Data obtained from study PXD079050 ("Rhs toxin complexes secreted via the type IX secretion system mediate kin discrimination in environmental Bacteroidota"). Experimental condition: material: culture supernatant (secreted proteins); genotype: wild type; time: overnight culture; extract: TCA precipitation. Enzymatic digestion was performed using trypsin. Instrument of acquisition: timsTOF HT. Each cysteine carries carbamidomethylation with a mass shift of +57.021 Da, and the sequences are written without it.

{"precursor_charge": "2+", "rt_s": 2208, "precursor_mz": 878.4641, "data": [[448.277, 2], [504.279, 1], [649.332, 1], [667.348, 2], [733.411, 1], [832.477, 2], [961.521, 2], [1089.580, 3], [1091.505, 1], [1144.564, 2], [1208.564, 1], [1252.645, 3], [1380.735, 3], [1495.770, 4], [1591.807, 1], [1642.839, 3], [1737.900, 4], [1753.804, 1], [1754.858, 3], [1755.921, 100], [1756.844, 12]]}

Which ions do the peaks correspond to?
448.277 (y4) | 504.279 (b4) | 649.332 (b5-H2O) | 667.348 (b5) | 733.411 (y7) | 832.477 (y8) | 961.521 (y9) | 1089.580 (y10) | 1252.645 (y11) | 1380.735 (y12) | 1495.770 (y13) | 1591.807 (b14-H2O) | 1642.839 (y14) | 1755.921 (precursor)

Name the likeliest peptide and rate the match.
IFDKYQEVEGVTSIK (confidence 99%)

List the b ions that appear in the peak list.
b4 and b5.

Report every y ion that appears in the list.
y4, y7, y8, y9, y10, y11, y12, y13 and y14.

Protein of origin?
DUF4252 domain-containing protein (D1631_18010, A0A3M7TJD2), residues 28 to 42; number of other genes with the same peptide: 1.